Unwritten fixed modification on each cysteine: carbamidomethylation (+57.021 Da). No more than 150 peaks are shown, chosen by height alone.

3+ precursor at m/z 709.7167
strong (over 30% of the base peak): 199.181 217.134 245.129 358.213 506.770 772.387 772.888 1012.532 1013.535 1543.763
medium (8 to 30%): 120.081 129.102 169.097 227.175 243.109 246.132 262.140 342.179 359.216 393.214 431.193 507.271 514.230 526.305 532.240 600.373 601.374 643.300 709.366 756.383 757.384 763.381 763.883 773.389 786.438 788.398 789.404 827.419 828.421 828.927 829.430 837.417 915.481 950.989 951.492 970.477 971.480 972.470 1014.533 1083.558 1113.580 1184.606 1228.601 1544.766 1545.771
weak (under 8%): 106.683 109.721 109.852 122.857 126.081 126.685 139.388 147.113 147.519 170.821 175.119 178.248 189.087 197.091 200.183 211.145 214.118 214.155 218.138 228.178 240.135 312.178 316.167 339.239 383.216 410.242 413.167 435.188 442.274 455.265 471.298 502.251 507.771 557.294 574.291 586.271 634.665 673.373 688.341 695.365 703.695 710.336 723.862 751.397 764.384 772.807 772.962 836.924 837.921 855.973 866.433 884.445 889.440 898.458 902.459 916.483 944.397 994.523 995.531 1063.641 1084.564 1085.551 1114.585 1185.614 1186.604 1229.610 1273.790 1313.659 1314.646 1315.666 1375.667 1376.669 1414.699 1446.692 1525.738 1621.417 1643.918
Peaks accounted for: 120.081 immonium F, 129.102 y1-H2O, 147.113 y1, 169.097 internal PA, 199.181 a2, 200.183 a2 isotope, 211.145 internal LP, 217.134 internal PF-CO, 218.138 internal PF-CO isotope, 227.175 b2, 228.178 b2 isotope, 245.129 internal PF, 246.132 internal PF isotope, 262.140 y2, 316.167 internal PAF, 339.239 internal PLK, 358.213 internal LPF, 359.216 internal LPF isotope, 413.167 internal PEGE, 431.193 internal PAFD, 435.188 internal AFDT, 455.265 internal PFIP, 471.298 b4, 506.770 y9 2+, 507.271 y9 2+ isotope, 507.771 y9 2+ 2nd isotope, 526.305 internal PFIPA, 532.240 internal PAFDT, 557.294 y10 2+, 600.373 y5, 601.374 y5 isotope, 673.373 internal PFIPAF, 688.341 y12 2+, 723.862 y13 2+, 763.381 y14-H2O 2+, 763.883 y14-H2O 2+ isotope, 764.384 y14-H2O 2+ 2nd isotope, 772.387 y14 2+, 772.888 y14 2+ isotope, 773.389 y14 2+ 2nd isotope, 786.438 y7, 828.927 y15 2+, 829.430 y15 2+ isotope, 898.458 y8-NH3, 902.459 y16 2+, 915.481 y8, 916.483 y8 isotope, 950.989 y17 2+, 951.492 y17 2+ isotope, 994.523 y9-H2O, 995.531 y9-H2O isotope, 1012.532 y9, 1013.535 y9 isotope, 1014.533 y9 2nd isotope, 1113.580 y10, 1114.585 y10 isotope, 1228.601 y11, 1229.610 y11 isotope, 1375.667 y12, 1376.669 y12 isotope, 1543.763 y14, 1544.766 y14 isotope, 1545.771 y14 2nd isotope
Peptide: LLPFIPAFDTPEGEPLKDK (firm)
Chemical formula: C101H155N21O29 | Calculated mass: 2126.1300 Da

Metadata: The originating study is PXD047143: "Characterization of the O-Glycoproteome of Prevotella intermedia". The origin of the sample is Prevotella intermedia ATCC 25611 = DSM 20706. Experimental condition: strain: ATCC 25611. The proteins underwent trypsin digestion. For these measurements the instrument was Orbitrap Fusion Lumos.